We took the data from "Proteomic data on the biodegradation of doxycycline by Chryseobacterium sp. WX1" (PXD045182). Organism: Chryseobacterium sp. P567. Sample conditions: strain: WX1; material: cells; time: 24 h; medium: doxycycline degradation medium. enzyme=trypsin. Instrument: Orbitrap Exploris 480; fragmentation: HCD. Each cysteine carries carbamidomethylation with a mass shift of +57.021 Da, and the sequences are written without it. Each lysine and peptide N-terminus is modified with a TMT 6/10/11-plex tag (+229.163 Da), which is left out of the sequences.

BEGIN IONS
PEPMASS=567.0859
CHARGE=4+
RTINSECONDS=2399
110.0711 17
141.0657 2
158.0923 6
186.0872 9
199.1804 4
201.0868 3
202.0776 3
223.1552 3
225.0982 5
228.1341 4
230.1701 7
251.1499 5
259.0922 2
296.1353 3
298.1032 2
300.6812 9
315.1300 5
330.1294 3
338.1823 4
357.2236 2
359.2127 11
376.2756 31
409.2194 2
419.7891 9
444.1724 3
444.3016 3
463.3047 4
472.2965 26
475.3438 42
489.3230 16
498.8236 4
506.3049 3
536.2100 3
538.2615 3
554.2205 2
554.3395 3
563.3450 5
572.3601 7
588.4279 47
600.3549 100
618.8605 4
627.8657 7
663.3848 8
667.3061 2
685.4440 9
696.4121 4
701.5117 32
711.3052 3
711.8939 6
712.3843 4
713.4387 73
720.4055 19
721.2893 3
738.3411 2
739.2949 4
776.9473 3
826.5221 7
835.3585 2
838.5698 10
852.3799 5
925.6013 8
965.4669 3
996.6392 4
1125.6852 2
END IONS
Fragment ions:
376.2756	y1
475.3438	y2
588.4279	y3
701.5117	y4
838.5698	y5
419.7891	y5++
925.6013	y6
463.3047	y6++
996.6392	y7
498.8236	y7++
1125.6852	y8
563.3450	y8++
627.8657	y9++
663.3848	y10++
720.4055	y11++
776.9473	y12++
359.2127	b1
472.2965	b2
600.3549	b3
713.4387	b4
826.5221	b5
554.3395	y8-H2O++
618.8605	y9-H2O++
711.8939	y11-NH3++
696.4121	b4-NH3
444.3016	a2
572.3601	a3
685.4440	a4
158.0923	NA-CO internal
186.0872	NA internal
201.0868	AE internal
223.1552	HL-CO internal
225.0982	SH internal
228.1341	IN internal
251.1499	HL internal
259.0922	EE internal
296.1353	ASH internal
315.1300	NAE internal
330.1294	AEE internal
338.1823	SHL internal
409.2194	ASHL internal
444.1724	NAEE internal
110.0711	imm. H
230.1701	cleaved tag
Peptide candidates:
1. ELQLINAEEASHLIVK (confidence 99%)
Calculated monoisotopic mass: 2264.3146 Da | Precursor mass error: -0.0 ppm | Cleavages seen: 15 of 15 | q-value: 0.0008 | Precursor neutral mass: 2264.314 Da